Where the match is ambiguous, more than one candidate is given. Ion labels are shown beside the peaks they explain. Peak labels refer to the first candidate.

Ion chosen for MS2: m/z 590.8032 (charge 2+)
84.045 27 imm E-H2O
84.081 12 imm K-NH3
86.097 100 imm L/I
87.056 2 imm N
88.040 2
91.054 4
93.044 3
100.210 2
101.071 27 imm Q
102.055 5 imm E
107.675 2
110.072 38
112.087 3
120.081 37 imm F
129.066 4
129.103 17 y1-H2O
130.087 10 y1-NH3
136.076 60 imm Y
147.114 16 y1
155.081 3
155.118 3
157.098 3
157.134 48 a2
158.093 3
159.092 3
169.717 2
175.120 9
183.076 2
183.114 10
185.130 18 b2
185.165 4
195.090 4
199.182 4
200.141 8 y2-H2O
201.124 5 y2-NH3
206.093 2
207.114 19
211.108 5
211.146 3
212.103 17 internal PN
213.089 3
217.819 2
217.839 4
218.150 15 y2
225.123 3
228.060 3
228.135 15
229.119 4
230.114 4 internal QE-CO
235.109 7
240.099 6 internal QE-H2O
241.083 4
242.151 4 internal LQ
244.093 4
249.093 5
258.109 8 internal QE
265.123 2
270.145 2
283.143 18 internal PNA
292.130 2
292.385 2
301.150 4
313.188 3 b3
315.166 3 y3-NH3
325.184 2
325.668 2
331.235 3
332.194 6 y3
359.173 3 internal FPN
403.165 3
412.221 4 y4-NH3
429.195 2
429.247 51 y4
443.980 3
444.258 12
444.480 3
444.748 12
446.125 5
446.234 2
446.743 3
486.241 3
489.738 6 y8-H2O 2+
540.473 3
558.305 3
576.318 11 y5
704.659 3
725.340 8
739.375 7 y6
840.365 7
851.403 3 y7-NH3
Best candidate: ALQEYFPNAK
Estimated probability: 0.99
Elemental formula: C55H81N13O16
Precursor mass error: -0.5 ppm
Observed mass: 1179.592 Da
Residues the ladder does not order: A1-L2

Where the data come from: Digestion protease: trypsin. Which instrument and fragmentation? Q Exactive and HCD.